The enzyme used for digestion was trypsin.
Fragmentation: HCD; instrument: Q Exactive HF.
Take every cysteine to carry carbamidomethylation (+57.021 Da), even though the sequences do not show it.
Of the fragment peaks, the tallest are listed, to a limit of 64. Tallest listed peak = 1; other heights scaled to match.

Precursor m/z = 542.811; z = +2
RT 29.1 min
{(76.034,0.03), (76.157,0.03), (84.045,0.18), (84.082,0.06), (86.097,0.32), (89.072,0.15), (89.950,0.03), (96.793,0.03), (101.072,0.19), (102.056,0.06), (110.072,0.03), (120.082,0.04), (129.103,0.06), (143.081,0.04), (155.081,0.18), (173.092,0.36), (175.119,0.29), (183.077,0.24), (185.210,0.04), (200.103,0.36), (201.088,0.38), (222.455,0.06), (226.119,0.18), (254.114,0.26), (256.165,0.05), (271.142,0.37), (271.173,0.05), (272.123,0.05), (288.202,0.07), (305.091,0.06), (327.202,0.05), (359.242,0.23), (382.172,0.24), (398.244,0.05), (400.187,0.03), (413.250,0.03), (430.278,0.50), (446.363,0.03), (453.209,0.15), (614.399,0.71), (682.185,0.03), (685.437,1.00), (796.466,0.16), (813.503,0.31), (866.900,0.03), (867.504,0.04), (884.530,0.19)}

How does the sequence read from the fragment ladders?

Precursor record: m/z 542.811 | charge 2+ | neutral mass 1083.607 Da.

y ladder from the C-terminus, baseline water + proton = 19.018:
y1 175.119: +156.101 = R
y2 288.202: +113.083 = L/I
y3 359.242: +71.040 = A
y4 430.278: +71.036 = A
y6 614.399: +184.121 = perhaps A + L/I (order unknown)
y7 685.437: +71.038 = A
y8 813.503: +128.066 = Q
y9 884.530: +71.027 = A
From the last y ion to the intact peptide (MH+): 200.08 = perhaps A + E (order unknown)

b series, reading in from the N-terminus, initial value a proton (1.007):
b2 201.088: +200.081 = perhaps A + E (order unknown)
b3 272.123: +71.035 = A
b4 400.187: +128.064 = Q

So far the sequence reads <200.081>AQA<184.121>AALR, with masses in place of the unread parts. L = Leu or Ile.

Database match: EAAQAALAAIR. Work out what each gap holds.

200.081 = EA (calculated 200.080)
184.121 = AL (calculated 184.121)
Whole peptide: calculated 1083.604 Da, measured 1083.607.

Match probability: 99%
Ions assigned: {"y7": 685.437, "y6": 614.399, "y4": 430.278, "b2": 201.088, "int AAQ": 271.142, "int AQ": 200.103, "a2": 173.092, "imm L/I": 86.097, "y8": 813.503, "y1": 175.119, "b3-H2O": 254.114, "b4-H2O": 382.172, "b2-H2O": 183.077, "y3": 359.242, "y9": 884.530, "imm Q": 101.072, "imm E-H2O": 84.045, "y8-NH3": 796.466, "b5-H2O": 453.209, "y2": 288.202, "a1": 102.056, "y2-NH3": 271.173, "int AAL": 256.165, "int AALA": 327.202, "b3": 272.123, "int AA": 143.081, "y9-NH3": 867.504, "y4-NH3": 413.250, "b4": 400.187}